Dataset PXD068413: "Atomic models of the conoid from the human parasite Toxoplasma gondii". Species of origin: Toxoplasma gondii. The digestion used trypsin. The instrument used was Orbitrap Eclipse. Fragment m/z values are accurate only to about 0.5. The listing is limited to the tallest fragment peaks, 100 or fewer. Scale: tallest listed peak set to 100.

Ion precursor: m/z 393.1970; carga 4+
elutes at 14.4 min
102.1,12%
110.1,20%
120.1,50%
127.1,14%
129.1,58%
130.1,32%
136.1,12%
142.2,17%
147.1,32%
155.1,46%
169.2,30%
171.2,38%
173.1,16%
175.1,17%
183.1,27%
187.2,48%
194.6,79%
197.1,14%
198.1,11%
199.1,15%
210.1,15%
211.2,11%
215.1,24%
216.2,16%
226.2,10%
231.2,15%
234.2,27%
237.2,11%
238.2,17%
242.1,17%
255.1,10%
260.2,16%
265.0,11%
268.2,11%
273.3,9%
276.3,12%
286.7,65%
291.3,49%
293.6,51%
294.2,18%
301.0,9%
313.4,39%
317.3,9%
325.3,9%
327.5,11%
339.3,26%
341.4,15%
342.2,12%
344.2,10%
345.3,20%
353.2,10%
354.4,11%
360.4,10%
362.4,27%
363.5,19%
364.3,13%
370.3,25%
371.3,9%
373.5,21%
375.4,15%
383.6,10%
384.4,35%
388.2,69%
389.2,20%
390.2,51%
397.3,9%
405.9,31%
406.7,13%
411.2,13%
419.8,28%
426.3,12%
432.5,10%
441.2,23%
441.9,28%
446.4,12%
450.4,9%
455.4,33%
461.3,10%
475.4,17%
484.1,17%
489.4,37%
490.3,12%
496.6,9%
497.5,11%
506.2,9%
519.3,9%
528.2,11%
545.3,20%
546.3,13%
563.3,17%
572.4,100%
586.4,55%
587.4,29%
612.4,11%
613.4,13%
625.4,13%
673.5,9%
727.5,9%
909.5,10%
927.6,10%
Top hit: EADKHFGAAPGTPGSK
How sure: 99%
Mods: none; Monoisotopic mass: 1568.7583 Da; Error: +0.4 ppm; Explained intensity: 19%; Protein: Ribosomal protein RPL18 (RPL18, A0A125YRB1); Residues: 146-161; Taxon: Toxoplasma gondii; Stretches of unproven order: E1-A9, P10-G11
Peak labels:
102.1: a1
110.1: imm H
120.1: imm F
129.1: y1-18
147.1: y1
173.1: a2
234.2: y2
291.3: y3
388.2: y4
389.2: y4 iso1
489.4: y5
490.3: y5 iso1
927.6: b9